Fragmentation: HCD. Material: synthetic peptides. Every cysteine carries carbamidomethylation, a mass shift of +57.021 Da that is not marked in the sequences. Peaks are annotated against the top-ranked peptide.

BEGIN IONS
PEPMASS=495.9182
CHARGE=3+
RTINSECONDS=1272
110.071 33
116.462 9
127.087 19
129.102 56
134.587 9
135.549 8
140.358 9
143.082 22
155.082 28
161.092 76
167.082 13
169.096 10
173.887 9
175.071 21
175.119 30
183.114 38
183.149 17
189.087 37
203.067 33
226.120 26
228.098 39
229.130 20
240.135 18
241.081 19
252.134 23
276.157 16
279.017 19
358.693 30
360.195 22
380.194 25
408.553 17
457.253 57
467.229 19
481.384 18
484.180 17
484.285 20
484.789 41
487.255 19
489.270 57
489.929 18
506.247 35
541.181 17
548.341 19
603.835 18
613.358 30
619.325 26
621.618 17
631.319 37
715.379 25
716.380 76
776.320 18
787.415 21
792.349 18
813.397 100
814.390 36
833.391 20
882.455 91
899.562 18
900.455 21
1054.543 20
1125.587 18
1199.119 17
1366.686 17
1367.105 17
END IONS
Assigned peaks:
276.16	y2
506.25	y4
619.33	y5
716.38	y6
358.69	y6²⁺
900.46	y8
189.09	b2
129.10	y1-H2O
882.46	y8-H2O
1054.54	y10-H2O
1125.59	y11-H2O
1366.69	y14-H2O
228.10	b3-H2O
161.09	a2
226.12	GPA internal
ID: TSGPATAPSPLTEEK - probable
Modifications: none | Elemental formula: C63H104N16O25 | Calculated mass: 1484.7359 Da | Precursor error: -2.1 ppm | Cleavages seen: 6 of 14 | Observed mass: 1484.733 Da